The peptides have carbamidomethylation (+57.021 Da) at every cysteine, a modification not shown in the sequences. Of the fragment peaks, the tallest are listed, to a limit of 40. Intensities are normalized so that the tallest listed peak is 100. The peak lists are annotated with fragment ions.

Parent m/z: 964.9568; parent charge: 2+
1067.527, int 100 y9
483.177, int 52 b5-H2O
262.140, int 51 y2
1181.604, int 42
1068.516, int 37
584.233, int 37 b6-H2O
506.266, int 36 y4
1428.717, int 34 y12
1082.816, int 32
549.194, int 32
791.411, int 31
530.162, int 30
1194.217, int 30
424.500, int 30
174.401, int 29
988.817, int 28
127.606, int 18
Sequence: EGENATFINYGNIMIDK, fairly confident
Mods: none
Monoisotopic mass: 1927.8986 Da
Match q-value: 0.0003
Precursor neutral mass: 1927.899 Da
Residues the ladder does not order: E1-A5, T6-I8, N9-I13, M14-I15, D16-K17

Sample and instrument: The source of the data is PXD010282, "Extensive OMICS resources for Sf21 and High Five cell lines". Species listed for the study: Spodoptera frugiperda and Trichoplusia ni. Digested with trypsin. Fragments with a clear isotope pattern were recalculated as singly charged ions.